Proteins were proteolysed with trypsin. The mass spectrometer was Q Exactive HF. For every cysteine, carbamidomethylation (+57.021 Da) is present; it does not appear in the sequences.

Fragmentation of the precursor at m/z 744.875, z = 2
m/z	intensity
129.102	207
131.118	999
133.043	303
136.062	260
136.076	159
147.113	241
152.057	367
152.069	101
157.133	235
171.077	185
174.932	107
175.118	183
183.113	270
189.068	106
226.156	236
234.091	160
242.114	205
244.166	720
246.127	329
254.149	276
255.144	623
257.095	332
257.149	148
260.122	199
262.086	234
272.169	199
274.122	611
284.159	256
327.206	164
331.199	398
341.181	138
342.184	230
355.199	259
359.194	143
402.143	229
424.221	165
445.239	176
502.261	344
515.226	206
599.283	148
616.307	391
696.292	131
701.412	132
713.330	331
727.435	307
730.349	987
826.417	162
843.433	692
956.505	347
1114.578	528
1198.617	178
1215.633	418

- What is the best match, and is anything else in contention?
  ICTGTLLNNGNSPK 0.99

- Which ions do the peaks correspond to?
  129.102 → y1-H2O
133.043 → imm(C(cam))
147.113 → y1
226.156 → y2-H2O
234.091 → internal-CT-CO
242.114 → internal-TGT-H2O
244.166 → y2
246.127 → a2
260.122 → internal-TGT
262.086 → internal-CT
274.122 → b2
331.199 → y3
445.239 → y4
502.261 → y5
515.226 → b5-H2O
599.283 → y6-NH3
616.307 → y6
713.330 → y7-NH3
730.349 → y7
826.417 → y8-NH3
843.433 → y8
956.505 → y9
1114.578 → y11
1198.617 → y12-NH3
1215.633 → y12

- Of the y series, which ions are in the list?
  y1, y2, y3, y4, y5, y6, y7, y8, y9, y11 and y12.

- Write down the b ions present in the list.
  b2.

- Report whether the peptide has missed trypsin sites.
  None present.